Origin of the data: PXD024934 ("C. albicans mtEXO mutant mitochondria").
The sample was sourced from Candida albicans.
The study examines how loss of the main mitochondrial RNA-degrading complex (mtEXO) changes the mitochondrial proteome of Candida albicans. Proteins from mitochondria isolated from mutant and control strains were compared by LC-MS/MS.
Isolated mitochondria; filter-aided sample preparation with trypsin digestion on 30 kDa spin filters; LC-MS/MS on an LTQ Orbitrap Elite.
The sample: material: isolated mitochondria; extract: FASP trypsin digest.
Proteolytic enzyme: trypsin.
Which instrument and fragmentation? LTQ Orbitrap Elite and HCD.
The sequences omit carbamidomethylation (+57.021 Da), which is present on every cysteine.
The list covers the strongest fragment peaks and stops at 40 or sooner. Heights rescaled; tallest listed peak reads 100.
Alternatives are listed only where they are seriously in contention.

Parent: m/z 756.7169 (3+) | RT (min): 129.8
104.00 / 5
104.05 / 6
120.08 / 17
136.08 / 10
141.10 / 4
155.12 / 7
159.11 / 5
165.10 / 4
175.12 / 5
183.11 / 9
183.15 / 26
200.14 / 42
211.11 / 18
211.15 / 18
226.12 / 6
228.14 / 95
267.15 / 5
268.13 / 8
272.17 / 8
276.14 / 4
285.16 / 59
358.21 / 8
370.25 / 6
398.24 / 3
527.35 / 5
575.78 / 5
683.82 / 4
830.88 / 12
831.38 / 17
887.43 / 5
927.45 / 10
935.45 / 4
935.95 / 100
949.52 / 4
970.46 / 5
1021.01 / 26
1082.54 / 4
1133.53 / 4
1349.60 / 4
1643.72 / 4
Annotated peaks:
175.12	y1+ +R
272.17	y2+ +P
527.35	y4+ +VR
575.78	y9++
683.82	y11++ +SE
830.88	y13++ +FF
887.43	y14++ +I
935.95	y15++ +P
1021.01	y17++ +GI
228.14	b2+ +NL
285.16	b3+ +G
398.24	b4+ +I
970.46	y8-NH3+
1133.53	y9-NH3+
1349.60	y11-NH3+
1643.72	y13-NH3+
927.45	y15-NH3++
211.11	b2-NH3+
267.15	b3-H2O+
268.13	b3-NH3+
200.14	a2+
370.25	a4+
183.15	int(IP-CO)
211.15	int(IP)
358.21	int(PIF)
120.08	immonium F
136.08	immonium Y
831.38	y13++ iso1
Likeliest peptide: NLGIPIFFSEYGCNEVRPR
Estimated confidence: confident, 99%
Elemental formula: C102H154N28O29S
Calculated monoisotopic mass: 2267.1157 Da
Precursor error: +5.8 ppm
Share of listed intensity explained: 89%
Backbone bonds with an ion: 10 of 18
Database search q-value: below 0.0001
Protein: pH-responsive protein 2 (PHR2, O13318)
Location: 251-269
Precursor neutral mass: 2267.129 Da